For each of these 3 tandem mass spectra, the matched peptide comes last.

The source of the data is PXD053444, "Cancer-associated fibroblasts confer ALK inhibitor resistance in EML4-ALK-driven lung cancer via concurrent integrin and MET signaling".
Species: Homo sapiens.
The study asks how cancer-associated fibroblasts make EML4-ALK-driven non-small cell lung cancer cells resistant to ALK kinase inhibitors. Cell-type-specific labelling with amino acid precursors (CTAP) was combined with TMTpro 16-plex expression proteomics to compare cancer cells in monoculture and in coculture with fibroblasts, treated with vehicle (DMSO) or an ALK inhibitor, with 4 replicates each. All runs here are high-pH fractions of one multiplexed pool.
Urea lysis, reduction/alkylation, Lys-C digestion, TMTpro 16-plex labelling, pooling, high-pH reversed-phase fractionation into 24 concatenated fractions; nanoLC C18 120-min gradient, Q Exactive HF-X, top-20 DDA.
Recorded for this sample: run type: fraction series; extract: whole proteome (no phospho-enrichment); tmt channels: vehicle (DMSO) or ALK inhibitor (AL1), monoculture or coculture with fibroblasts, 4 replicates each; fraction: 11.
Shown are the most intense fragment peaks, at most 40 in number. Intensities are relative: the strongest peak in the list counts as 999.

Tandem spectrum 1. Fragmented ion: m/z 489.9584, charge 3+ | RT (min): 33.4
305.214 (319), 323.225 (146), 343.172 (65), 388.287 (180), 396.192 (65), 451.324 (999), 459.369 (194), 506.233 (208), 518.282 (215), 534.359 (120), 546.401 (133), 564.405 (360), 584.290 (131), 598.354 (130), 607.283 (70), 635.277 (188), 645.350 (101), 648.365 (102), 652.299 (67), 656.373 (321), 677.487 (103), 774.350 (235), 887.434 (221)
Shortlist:
- REGYERLLK[TMTpro] (prob. 0.99)
Cleavages seen: 7 of 8
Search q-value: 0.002
Fragment annotation:
cleaved tag: 305.214
b3: 343.172
b6^2+: 396.192
y1: 451.324
b4: 506.233
y2: 564.405
a5: 607.283
b5: 635.277
y8^2+: 656.373
y3: 677.487
b6-NH3: 774.350
b7-NH3: 887.434

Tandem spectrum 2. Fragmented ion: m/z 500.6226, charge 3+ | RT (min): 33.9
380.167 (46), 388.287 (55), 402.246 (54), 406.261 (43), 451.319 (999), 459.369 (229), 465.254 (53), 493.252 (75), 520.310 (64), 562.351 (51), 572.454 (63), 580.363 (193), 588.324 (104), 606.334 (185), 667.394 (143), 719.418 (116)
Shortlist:
- ANGHLLLNSEK[TMTpro] (prob. 0.99)
Cleavages seen: 7 of 10
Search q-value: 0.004
Fragment annotation:
b4: 380.167
y1: 451.319
a5: 465.254
b5: 493.252
y2-H2O: 562.351
y2: 580.363
b6-H2O: 588.324
b6: 606.334
y3: 667.394
b7: 719.418

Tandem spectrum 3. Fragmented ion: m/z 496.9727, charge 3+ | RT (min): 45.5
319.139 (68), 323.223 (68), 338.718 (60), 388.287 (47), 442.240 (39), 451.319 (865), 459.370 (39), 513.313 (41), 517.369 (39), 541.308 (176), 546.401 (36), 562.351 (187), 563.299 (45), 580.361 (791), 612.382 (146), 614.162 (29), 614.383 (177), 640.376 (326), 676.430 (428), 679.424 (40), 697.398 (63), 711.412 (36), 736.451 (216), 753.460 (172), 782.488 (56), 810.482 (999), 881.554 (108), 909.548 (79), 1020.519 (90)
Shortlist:
- GRDIVVLGVEK[TMTpro] (prob. 0.99)
Cleavages seen: 7 of 10
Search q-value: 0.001
Fragment annotation:
b4: 442.240
y1: 451.319
a5: 513.313
b5: 541.308
y2-H2O: 562.351
y2: 580.361
a6: 612.382
b6: 640.376
y3: 679.424
y4: 736.451
b7: 753.460
a8: 782.488
b8: 810.482
a9: 881.554
b9: 909.548